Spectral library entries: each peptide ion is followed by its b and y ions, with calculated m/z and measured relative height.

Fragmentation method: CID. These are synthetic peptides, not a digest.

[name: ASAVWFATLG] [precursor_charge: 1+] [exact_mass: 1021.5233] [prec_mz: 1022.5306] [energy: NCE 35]
> 508.277,2 y5
> 662.330,6 b6
> 694.356,4 y6
> 733.367,9 b7
> 834.414,15 b8
> 947.499,100 b9
//

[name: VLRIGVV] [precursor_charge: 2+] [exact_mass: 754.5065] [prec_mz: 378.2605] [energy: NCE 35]
> 118.086,15 y1
> 213.160,30 b2
> 217.155,7 y2
> 270.187,5 b5²⁺
> 272.184,3 y5²⁺
> 274.176,1 y3
> 319.721,62 b6²⁺
> 328.726,22 y6²⁺
> 369.261,60 b3
> 387.260,4 y4
> 482.345,1 b4
> 539.366,12 b5
> 543.361,100 y5
> 638.435,50 b6
> 656.445,23 y6
//

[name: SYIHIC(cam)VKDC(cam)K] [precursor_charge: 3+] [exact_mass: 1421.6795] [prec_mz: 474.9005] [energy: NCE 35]
> 251.103,29 b2
> 307.143,45 y2
> 307.668,5 b5²⁺
> 364.187,6 b3
> 387.684,1 b6²⁺
> 405.186,6 y6²⁺
> 422.170,5 y3
> 461.728,18 y7²⁺
> 501.246,5 b4
> 530.257,85 y8²⁺
> 550.265,8 y4
> 558.779,55 b9²⁺
> 586.799,100 y9²⁺
> 614.330,4 b5
> 638.794,4 b10²⁺
> 649.334,2 y5
> 668.331,7 y10²⁺
> 774.360,1 b6
> 809.364,5 y6
> 873.429,2 b7
> 922.448,6 y7
//

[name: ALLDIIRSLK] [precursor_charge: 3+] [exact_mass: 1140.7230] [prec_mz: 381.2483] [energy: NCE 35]
> 185.128,8 b2
> 365.253,2 y6²⁺
> 422.766,5 y7²⁺
> 479.308,100 y8²⁺
> 535.850,5 y9²⁺
//

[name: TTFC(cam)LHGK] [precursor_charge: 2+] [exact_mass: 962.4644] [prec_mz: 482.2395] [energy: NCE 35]
> 203.103,16 b2
> 204.134,11 y2
> 307.658,2 y5²⁺
> 341.193,10 y3
> 381.192,62 y6²⁺
> 431.716,27 y7²⁺
> 454.277,11 y4
> 510.202,2 b4
> 614.308,29 y5
> 760.345,18 b6
> 761.376,100 y6
> 817.366,3 b7
> 862.424,2 y7
//

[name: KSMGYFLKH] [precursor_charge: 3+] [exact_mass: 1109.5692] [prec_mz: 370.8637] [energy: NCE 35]
> 156.077,22 y1
> 199.132,5 y3²⁺
> 202.602,2 b4²⁺
> 272.666,11 y4²⁺
> 284.172,4 y2
> 347.175,1 b3
> 354.197,2 y5²⁺
> 382.708,4 y6²⁺
> 397.256,12 y3
> 404.196,3 b4
> 448.228,9 y7²⁺
> 478.257,6 b8²⁺
> 491.744,100 y8²⁺
> 544.324,7 y4
> 567.260,6 b5
> 764.409,3 y6
> 827.412,1 b7
//

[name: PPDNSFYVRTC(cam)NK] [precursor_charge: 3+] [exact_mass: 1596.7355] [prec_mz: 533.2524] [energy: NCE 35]
> 261.156,1 y2
> 310.140,2 b3
> 389.205,2 y6²⁺
> 511.215,5 b5
> 522.234,4 y4
> 544.271,2 y8²⁺
> 587.787,2 y9²⁺
> 644.809,12 y10²⁺
> 658.283,5 b6
> 669.301,4 b11²⁺
> 678.335,6 y5
> 702.322,16 y11²⁺
> 726.322,28 b12²⁺
> 750.849,100 y12²⁺
> 777.404,2 y6
> 821.346,4 b7
> 940.467,2 y7
//

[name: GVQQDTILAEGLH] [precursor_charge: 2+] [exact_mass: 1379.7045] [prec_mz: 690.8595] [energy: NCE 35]
> 269.161,2 y2
> 285.156,10 b3
> 326.182,23 y3
> 413.214,5 b4
> 455.225,37 y4
> 526.262,79 y5
> 528.241,16 b5
> 548.785,2 y10²⁺
> 612.815,100 y11²⁺
> 629.289,13 b6
> 639.346,78 y6
> 662.349,12 y12²⁺
> 742.373,29 b7
> 752.430,22 y7
> 853.478,33 y8
> 855.457,40 b8
> 926.494,32 b9
> 968.505,34 y9
> 1055.537,30 b10
> 1096.563,36 y10
> 1112.558,2 b11
> 1224.622,3 y11
> 1225.642,7 b12
//

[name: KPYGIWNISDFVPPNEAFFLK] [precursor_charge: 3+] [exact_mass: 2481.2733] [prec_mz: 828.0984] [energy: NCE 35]
> 483.258,2 y8²⁺
> 530.285,1 b9²⁺
> 531.785,76 y9²⁺
> 559.324,6 b5
> 581.319,3 y10²⁺
> 587.798,3 b10²⁺
> 625.371,2 y5
> 654.853,5 y11²⁺
> 661.332,6 b11²⁺
> 710.867,82 b12²⁺
> 712.366,10 y12²⁺
> 745.403,1 b6
> 755.882,2 y13²⁺
> 759.393,2 b13²⁺
> 807.919,1 b14²⁺
> 812.424,2 y14²⁺
> 859.446,2 b7
> 869.446,1 y15²⁺
> 965.509,4 y8
> 972.530,1 b8
> 1038.515,1 b18²⁺
> 1059.562,1 b9
> 1062.562,100 y9
> 1161.630,3 y10
> 1168.591,2 b20²⁺
> 1174.589,2 b10
> 1308.699,2 y11
> 1321.658,2 b11
> 1420.726,20 b12
//

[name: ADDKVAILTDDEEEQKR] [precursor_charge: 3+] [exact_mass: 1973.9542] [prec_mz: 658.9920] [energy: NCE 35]
> 302.098,1 b3
> 303.214,3 y2
> 345.182,3 y5²⁺
> 409.704,11 y6²⁺
> 413.737,1 b8²⁺
> 430.193,5 b4
> 431.272,7 y3
> 467.217,17 y7²⁺
> 524.731,7 y8²⁺
> 529.262,17 b5
> 560.315,7 y4
> 575.255,20 y9²⁺
> 600.299,8 b6
> 631.797,31 y10²⁺
> 688.339,23 y11²⁺
> 689.358,12 y5
> 713.383,15 b7
> 723.857,100 y12²⁺
> 773.391,85 y13²⁺
> 818.400,5 y6
> 826.467,8 b8
> 837.439,9 y14²⁺
> 894.952,12 y15²⁺
> 927.515,3 b9
> 933.427,5 y7
> 952.466,1 y16²⁺
> 1042.542,4 b10
> 1048.454,7 y8
> 1149.502,8 y9
> 1157.568,3 b11
> 1262.586,1 y10
//

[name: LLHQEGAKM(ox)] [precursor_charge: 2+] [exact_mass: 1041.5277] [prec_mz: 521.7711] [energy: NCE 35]
> 166.053,8 y1
> 227.175,1 b2
> 294.148,5 y2
> 364.234,17 b3
> 365.185,4 y3
> 408.687,100 y7²⁺
> 422.207,11 y4
> 439.248,3 b8²⁺
> 465.229,6 y8²⁺
> 492.293,8 b4
> 551.249,5 y5
> 621.336,9 b5
> 678.357,2 b6
> 679.308,10 y6
> 749.394,10 b7
> 816.367,10 y7
> 877.489,15 b8
//

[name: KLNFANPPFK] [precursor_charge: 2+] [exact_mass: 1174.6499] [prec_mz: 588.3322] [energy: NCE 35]
> 242.186,7 b2
> 294.181,5 y2
> 344.692,1 b6²⁺
> 356.229,4 b3
> 391.234,14 y3
> 410.721,3 y7²⁺
> 441.745,4 b8²⁺
> 467.743,2 y8²⁺
> 488.287,98 y4
> 503.298,6 b4
> 515.279,2 b9²⁺
> 524.285,2 y9²⁺
> 574.335,11 b5
> 602.330,17 y5
> 673.367,38 y6
> 688.378,31 b6
> 785.430,6 b7
> 820.435,36 y7
> 882.483,2 b8
> 934.478,100 y8
> 1029.552,15 b9
> 1047.562,75 y9
//

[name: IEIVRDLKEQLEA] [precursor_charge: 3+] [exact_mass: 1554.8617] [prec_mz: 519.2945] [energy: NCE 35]
> 219.098,3 y2
> 243.134,20 b2
> 332.182,5 y3
> 356.218,3 b3
> 359.193,2 y6²⁺
> 420.253,3 b7²⁺
> 455.286,6 b4
> 460.240,5 y4
> 473.248,6 y8²⁺
> 484.300,20 b8²⁺
> 548.822,2 b9²⁺
> 551.299,2 y9²⁺
> 589.283,2 y5
> 600.833,10 y10²⁺
> 611.388,3 b5
> 612.851,17 b10²⁺
> 657.375,76 y11²⁺
> 669.393,45 b11²⁺
> 717.378,3 y6
> 721.896,16 y12²⁺
> 726.414,5 b6
> 733.914,100 b12²⁺
> 839.499,9 b7
//

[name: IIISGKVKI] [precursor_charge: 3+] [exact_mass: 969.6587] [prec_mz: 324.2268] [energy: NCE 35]
> 227.175,12 b2
> 244.184,4 y4²⁺
> 306.708,12 b6²⁺
> 316.211,5 y6²⁺
> 372.753,100 y7²⁺
> 420.289,3 b8²⁺
> 429.295,38 y8²⁺
> 631.414,4 y6
//